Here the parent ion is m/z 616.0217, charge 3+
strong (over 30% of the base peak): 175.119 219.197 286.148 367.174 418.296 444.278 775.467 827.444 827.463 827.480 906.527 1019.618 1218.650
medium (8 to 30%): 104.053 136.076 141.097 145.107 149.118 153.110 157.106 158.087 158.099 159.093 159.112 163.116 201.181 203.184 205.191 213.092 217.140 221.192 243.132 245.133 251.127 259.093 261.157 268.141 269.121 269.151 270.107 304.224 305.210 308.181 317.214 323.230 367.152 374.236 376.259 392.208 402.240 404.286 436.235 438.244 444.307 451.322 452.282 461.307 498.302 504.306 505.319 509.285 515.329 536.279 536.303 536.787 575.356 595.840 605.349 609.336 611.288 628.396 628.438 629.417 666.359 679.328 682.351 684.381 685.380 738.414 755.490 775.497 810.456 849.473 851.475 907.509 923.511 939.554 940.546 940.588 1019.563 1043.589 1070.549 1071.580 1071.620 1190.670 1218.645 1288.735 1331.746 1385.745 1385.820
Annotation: {"y1+ +R": 175.119, "y3+ +VQ": 402.240, "y4+ +L": 515.329, "y6+ +FL": 775.497, "y7+ +M": 906.527, "y8+ +I": 1019.618, "y12+": 1385.745, "b1+ +[iTRAQ8plex]-R": 461.307, "b5+": 827.463, "b6+ +I": 940.546, "b7+ +M": 1071.580, "b7++": 536.303, "b8+ +F": 1218.650, "b9+ +L": 1331.746, "y2-NH3+": 286.148, "y4-NH3+": 498.302, "y12-H2O++": 684.381, "b5-NH3+": 810.456, "b6-NH3+": 923.511, "b12-H2O++": 827.480, "a7+": 1043.589, "a8+": 1190.670, "PGD internal": 270.107, "PPGDIM internal": 611.288, "immonium M": 104.053, "cleaved tag": 305.210}
Candidate peptides:
1) [iTRAQ8plex]-RPPGDIMFLLVQR (0.99)
Precursor error: -9.1 ppm | Bonds covered: 8 of 12 | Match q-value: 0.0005 | Source protein: ubiquitinyl hydrolase 1 (USP39, A0ABI7W4D2) | Location: 264-276 | Protein's organism: Felis catus

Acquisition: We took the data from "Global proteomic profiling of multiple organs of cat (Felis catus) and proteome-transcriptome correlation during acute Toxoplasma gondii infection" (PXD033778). The sample derives from Felis catus. Recorded for this sample: time: 7 days post-infection. The protein sample was treated with trypsin for digestion. MS instrument: TripleTOF 5600.